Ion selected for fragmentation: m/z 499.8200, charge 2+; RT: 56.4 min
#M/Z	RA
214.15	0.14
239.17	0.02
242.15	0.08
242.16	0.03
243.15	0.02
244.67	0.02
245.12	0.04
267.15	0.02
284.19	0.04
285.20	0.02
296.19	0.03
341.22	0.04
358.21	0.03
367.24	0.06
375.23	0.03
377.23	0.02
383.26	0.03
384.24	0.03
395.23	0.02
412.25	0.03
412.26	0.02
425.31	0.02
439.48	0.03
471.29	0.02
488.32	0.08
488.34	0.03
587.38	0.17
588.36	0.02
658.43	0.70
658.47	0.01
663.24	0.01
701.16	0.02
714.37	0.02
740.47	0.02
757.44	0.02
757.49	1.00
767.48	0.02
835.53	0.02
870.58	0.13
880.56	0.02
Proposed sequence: (cam)-ALVAVLLSR
Assignment confidence: probable
Modified residues: carbamidomethylation on the N-terminus; Chemical formula: C45H83N13O12; Theoretical neutral mass: 997.6284 Da; Error: -3.0 ppm; Explained intensity: 83%; Bonds covered: 6 of 8; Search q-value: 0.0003; Stretches of unproven order: L7-R9
Annotation:
214.15: a2
242.15: b2
244.67: y4^2+
245.12: y2-17
284.19: LVA internal
341.22: b3
358.21: y3-17
375.23: y3
412.25: b4
471.29: y4-17
488.32: y4
587.38: y5
658.43: y6
740.47: y7-17
757.49: y7
870.58: y8

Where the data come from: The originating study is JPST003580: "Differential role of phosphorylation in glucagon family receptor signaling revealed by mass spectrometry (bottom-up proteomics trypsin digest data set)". The sample derives from Homo sapiens. Conditions of this sample: strain: FreeStyle 293-F; material: cells; treatment: biotinylated GCGR agonist; dose: 1 µM; time: 10 min. Peptides were produced with trypsin as the protease.